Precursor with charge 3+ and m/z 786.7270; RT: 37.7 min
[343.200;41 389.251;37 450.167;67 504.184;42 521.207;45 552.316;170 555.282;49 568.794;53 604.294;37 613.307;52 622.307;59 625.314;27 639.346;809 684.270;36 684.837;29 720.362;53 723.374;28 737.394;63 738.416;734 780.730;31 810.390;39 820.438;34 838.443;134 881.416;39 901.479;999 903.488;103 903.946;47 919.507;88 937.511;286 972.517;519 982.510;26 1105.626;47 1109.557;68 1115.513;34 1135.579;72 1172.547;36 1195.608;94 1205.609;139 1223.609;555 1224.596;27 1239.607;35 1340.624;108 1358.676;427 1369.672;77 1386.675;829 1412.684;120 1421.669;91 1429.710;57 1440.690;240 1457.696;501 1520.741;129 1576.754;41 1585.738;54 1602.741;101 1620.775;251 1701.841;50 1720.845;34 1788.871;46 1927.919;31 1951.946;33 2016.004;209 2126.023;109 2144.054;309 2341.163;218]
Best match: TLQASHVTVN[Deamidated]GNYAYVSYITR, 95%
Precursor error: -2.5 ppm; Share of listed intensity explained: 84%; Cleavages seen: 14 of 20; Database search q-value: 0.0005; From protein: Uncharacterized conserved protein (SAMN05444388_11022, A0A1M5SJA8); Location: 92-112; Species: Flavobacterium johnsoniae
Peak labels: b3 = 343.200, y3 = 389.251, y4 = 552.316, b11(2+) = 555.282, y10(2+) = 625.314, y5 = 639.346, b13-H2O(2+) = 684.837, b7-NH3 = 720.362, b7 = 737.394, y6 = 738.416, p-H2O(3+) = 780.730, b8-H2O = 820.438, b8 = 838.443, y7 = 901.479, b17(2+) = 903.946, b9-H2O = 919.507, b9 = 937.511, y8 = 972.517, b11 = 1109.557, y9 = 1135.579, a12 = 1195.608, b12 = 1223.609, a13 = 1358.676, b13 = 1386.675, y12 = 1421.669, a14 = 1429.710, b14-NH3 = 1440.690, b14 = 1457.696, y13 = 1520.741, b15-H2O = 1602.741, b15 = 1620.775, b16-H2O = 1701.841, y15 = 1720.845, b17-H2O = 1788.871, y17-NH3 = 1927.919, b18-H2O = 1951.946, y18 = 2016.004, y19-H2O = 2126.023, y19 = 2144.054

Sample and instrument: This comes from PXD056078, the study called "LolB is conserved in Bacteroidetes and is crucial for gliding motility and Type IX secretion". Species of origin: Flavobacterium johnsoniae. Enzyme used for proteolysis: trypsin. Instrument used: timsTOF Pro.